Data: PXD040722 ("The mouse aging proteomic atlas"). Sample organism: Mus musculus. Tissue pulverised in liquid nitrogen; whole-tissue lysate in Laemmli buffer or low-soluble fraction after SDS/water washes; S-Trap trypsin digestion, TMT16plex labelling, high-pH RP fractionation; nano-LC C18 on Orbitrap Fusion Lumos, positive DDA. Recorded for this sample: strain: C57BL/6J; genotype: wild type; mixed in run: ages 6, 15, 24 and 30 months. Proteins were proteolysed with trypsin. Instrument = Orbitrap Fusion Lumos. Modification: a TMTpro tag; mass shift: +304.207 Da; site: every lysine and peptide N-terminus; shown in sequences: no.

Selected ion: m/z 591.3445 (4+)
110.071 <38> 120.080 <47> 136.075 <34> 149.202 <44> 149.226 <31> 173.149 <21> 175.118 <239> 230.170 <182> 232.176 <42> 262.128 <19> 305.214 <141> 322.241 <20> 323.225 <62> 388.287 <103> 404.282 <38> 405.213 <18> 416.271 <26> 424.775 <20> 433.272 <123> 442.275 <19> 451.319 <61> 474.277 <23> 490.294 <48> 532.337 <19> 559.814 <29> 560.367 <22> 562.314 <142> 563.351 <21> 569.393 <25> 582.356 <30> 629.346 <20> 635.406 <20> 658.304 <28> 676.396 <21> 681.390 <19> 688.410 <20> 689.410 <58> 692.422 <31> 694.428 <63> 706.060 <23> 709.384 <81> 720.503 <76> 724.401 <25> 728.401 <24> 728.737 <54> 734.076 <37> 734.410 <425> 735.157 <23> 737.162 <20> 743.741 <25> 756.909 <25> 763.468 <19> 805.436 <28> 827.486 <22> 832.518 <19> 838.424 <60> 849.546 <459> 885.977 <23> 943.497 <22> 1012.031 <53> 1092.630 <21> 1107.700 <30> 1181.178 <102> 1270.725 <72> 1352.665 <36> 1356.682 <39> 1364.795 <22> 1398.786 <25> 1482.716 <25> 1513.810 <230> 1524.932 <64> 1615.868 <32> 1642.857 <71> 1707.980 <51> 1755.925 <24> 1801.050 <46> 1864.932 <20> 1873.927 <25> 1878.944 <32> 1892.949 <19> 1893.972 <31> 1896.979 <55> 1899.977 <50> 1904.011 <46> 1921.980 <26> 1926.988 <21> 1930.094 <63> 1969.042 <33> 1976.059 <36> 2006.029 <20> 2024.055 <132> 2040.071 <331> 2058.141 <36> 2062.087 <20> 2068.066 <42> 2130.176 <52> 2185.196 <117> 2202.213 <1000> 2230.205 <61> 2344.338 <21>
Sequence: QEFEKQDELKR (near certain)
Modifications: only the fixed ones
Elemental formula: C86[13C]21H175N21[15N]6O31
Calculated monoisotopic mass: 2361.3474 Da
Precursor error: +0.6 ppm
Matched intensity: 32%
Source protein: Cullin-associated NEDD8-dissociated protein 1 (Cand1, Q6ZQ38)
Taxon: Mus musculus
Neutral mass: 2361.349 Da
Order not shown by the fragments: none
Assigned peaks: imm. F at 120.080; y1 at 175.118; whole tag at 305.214; y4-H2O²⁺ at 416.271; b1 at 433.272; y5-NH3²⁺ at 474.277; b2 at 562.314; KQD internal at 676.396; a3 at 681.390; b3 at 709.384; y3 at 720.503; EKQD internal at 805.436; y8²⁺ at 827.486; y4-NH3 at 832.518; b4 at 838.424; y4 at 849.546; y6 at 1092.630; b5 at 1270.725; b6 at 1398.786; b7 at 1513.810; y7 at 1524.932; b8 at 1642.857; b9 at 1755.925; y9 at 1801.050; y10 at 1930.094